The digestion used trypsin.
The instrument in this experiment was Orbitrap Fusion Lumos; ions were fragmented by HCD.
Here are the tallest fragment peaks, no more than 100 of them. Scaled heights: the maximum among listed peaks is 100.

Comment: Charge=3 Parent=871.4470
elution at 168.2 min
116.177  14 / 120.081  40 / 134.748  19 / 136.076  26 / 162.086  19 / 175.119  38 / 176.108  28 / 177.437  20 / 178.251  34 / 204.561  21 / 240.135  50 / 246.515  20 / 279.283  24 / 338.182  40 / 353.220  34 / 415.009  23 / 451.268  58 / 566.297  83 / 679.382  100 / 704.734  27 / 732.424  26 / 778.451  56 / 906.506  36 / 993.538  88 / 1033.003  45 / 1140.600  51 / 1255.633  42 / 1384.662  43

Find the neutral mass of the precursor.
2611.319 Da, the result of (m/z minus 1.00728) times 3.

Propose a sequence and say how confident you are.
* FTSLAPAALLDQEDFSQVLDLYR (0.99)

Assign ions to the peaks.
679.38: y5 | 993.54: y8 | 566.30: y4 | 451.27: y3 | 778.45: y6 | 1140.60: y9 | 240.14: int(APA) | 1384.66: y11 | 1255.63: y10 | 338.18: y2 | 120.08: F immonium | 175.12: y1 | 906.51: y7 | 353.22: int(LAPA) | 136.08: Y immonium

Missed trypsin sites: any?
The peptide contains none.

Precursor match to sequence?
The deviation from the calculated m/z of 871.4463 is +0.8 ppm.